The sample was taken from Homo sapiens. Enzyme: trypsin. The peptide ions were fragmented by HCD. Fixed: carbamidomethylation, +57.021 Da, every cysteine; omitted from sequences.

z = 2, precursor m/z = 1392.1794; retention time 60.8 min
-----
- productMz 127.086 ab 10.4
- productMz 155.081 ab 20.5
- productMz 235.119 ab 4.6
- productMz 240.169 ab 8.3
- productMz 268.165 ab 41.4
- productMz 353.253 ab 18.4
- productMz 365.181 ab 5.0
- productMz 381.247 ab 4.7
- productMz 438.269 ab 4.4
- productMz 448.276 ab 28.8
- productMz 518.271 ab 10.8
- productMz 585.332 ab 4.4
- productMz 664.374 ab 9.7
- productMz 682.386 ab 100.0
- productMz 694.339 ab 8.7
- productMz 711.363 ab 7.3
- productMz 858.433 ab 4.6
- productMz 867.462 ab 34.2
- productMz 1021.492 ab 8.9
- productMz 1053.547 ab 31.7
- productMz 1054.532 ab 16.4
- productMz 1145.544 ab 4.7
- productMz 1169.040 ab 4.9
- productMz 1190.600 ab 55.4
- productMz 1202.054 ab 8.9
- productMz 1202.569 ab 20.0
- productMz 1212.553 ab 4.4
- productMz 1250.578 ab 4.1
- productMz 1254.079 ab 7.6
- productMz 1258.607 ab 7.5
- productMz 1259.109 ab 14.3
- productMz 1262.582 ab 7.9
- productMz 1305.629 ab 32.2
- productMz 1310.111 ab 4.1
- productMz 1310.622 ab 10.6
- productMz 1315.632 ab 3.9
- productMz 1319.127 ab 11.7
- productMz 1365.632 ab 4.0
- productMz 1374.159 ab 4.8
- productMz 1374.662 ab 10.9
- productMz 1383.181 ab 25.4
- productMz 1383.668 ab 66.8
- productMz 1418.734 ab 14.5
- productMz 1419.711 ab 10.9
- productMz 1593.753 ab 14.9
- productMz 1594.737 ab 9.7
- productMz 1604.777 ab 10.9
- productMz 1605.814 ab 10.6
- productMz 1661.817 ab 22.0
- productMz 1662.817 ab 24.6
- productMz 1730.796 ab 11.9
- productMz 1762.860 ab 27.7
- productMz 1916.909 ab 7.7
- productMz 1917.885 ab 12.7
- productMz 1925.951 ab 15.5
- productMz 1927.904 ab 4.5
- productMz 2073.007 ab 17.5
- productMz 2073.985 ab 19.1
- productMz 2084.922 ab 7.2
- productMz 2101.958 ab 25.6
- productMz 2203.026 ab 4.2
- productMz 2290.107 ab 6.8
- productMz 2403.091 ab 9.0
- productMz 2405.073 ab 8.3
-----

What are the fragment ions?
127.09 a2, 155.08 b2, 235.12 internal PH, 240.17 a3, 268.17 b3, 353.25 a4, 381.25 b4, 438.27 internal PLIN, 448.28 y4, 585.33 y5, 664.37 y6-H2O, 682.39 y6, 694.34 b7-NH3, 711.36 b7, 858.43 b8, 867.46 y8, 1021.49 b9, 1053.55 y9, 1190.60 y10, 1202.05 y20++, 1254.08 b22-NH3++, 1258.61 y21++, 1259.11 y21++ isotope, 1262.58 b22++, 1305.63 y11, 1310.11 b23-H2O++, 1310.62 b23-NH3++, 1319.13 b23++, 1365.63 b12, 1383.18 p-H2O++, 1383.67 p-NH3++, 1418.73 y12, 1593.75 b14, 1604.78 y13, 1661.82 y14, 1662.82 y14 isotope, 1730.80 b15, 1762.86 y15, 1916.91 b16, 1925.95 y16, 2073.01 y17, 2073.99 a18, 2084.92 b18-NH3, 2101.96 b18, 2403.09 y20, 2405.07 b21-H2O

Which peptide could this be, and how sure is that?
GPLINSEFYTGWLDHWGQPHSTIK (99%)